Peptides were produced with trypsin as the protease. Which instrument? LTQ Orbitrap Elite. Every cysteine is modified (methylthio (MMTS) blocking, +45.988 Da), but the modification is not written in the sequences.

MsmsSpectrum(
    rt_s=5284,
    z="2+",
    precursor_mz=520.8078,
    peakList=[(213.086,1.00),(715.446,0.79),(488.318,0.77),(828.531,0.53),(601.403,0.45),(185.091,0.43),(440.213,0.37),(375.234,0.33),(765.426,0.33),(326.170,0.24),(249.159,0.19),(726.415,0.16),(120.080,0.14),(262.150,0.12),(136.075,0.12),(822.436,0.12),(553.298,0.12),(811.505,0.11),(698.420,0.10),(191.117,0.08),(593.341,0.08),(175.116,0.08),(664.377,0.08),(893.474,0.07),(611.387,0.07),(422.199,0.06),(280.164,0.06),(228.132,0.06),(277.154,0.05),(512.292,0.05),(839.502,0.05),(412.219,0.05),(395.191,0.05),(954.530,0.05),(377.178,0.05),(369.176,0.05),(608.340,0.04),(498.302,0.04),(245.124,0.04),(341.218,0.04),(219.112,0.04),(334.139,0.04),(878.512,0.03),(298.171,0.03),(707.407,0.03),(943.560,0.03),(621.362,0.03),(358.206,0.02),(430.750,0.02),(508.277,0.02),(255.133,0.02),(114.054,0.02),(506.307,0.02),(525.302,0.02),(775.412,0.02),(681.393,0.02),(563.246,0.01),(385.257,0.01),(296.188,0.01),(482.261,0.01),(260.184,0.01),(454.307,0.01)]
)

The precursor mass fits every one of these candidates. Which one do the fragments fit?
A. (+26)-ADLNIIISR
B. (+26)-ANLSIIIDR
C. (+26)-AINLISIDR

A, which is (+26)-ADLNIIISR. Matched b and y ions per candidate: 12 for A, 4 for B and 2 for C.

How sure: 90%
Interpreted peaks:
175.116  y1 +R
262.150  y2 +S
375.234  y3 +I
488.318  y4 +I
601.403  y5 +I
715.446  y6 +N
828.531  y7 +L
943.560  y8 +D
213.086  b2 +(+26)-AD
326.170  b3 +L
440.213  b4 +N
553.298  b5 +I
245.124  y2-NH3
358.206  y3-NH3
698.420  y6-NH3
811.505  y7-NH3
422.199  b4-H2O
185.091  a2
412.219  a4
525.302  a5
512.292  parent-NH3++
228.132  int LN
341.218  int LNI